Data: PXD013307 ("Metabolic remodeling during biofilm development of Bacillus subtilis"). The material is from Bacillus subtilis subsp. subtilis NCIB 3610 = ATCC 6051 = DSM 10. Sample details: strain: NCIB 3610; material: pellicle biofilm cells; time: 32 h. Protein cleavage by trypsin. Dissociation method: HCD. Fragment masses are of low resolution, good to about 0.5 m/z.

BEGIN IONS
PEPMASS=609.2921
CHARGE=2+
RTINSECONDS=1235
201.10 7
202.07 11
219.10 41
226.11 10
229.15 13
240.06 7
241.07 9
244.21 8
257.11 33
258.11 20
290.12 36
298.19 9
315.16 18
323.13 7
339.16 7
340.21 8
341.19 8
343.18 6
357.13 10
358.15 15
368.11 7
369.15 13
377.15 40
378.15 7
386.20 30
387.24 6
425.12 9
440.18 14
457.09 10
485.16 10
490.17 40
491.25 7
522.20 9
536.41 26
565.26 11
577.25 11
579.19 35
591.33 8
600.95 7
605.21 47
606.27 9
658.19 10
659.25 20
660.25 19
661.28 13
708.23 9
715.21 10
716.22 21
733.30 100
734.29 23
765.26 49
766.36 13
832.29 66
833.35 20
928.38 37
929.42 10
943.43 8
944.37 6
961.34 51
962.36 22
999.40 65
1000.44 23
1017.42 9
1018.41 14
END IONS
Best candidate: AGQEVQDISDR (99%)
Modified residues: none
Chemical formula: C48H80N16O21
Calculated monoisotopic mass: 1216.5684 Da
Precursor mass error: +1.0 ppm
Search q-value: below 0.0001
Source protein: Guanosine import ATP-binding protein NupO (nupO, O05253)
Residues: 117-127
Explained peaks: 733.30 -> y6, 832.29 -> y7, 961.34 -> y8, 605.21 -> y5, 490.17 -> y4, 377.15 -> y3, 928.38 -> b9, 290.12 -> y2, 257.11 -> b3, 386.20 -> b4, 734.29 -> y6 isotope, 962.36 -> y8 isotope, 833.35 -> y7 isotope, 358.15 -> a4, 229.15 -> a3, 369.15 -> b4-NH3, 929.42 -> b9 isotope, 485.16 -> b5, 606.27 -> y5 isotope, 943.43 -> y8-H2O, 491.25 -> y4 isotope, 378.15 -> y3 isotope, 240.06 -> b3-NH3, 368.11 -> b4-H2O, 387.24 -> b4 isotope